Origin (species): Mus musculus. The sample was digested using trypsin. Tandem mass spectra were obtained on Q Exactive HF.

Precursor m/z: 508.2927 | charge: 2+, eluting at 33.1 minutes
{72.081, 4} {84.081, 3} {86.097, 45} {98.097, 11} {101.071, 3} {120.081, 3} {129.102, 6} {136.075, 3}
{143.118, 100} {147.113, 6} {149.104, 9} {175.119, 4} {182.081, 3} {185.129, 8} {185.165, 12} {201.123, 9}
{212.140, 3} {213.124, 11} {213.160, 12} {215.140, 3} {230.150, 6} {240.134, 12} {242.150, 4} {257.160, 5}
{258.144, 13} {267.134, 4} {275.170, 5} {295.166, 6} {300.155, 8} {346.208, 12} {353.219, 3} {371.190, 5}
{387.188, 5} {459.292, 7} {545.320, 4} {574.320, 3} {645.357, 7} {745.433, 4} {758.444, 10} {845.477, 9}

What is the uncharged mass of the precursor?
By the relation M = (m/z − 1.00728) × 2, M is 1014.571 Da.

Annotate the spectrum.
y(1) at 147.113, y(2) at 275.170, y(3) at 346.208, y(4) at 459.292, y(4)^2 at 230.150, y(5) at 574.320, y(6) at 645.357, y(7) at 758.444, y(8) at 845.477, b(2) at 258.144, y(1)-18 at 129.102, y(2)-18 at 257.160, b(2)-18 at 240.134, b(3)-18 at 353.219, a(1) at 143.118, internal-LA at 185.129, internal-SL at 201.123, internal-LAD at 300.155, internal-ADIA at 371.190, internal-SLAD at 387.188, imm(K-17) at 84.081, imm(L/I) at 86.097, imm(Q) at 101.071

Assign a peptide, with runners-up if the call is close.
(cam)-ISLADIAQK
Assignment confidence: very likely, 85%
Lower-ranked matches: none

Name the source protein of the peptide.
26S proteasome non-ATPase regulatory subunit 3 (Psmd3, P14685), residues 413 to 421.

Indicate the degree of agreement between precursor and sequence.
Calculated m/z 508.2928 implies an error of -0.1 ppm.

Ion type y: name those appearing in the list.
y1, y2, y3, y4, y5, y6, y7 and y8.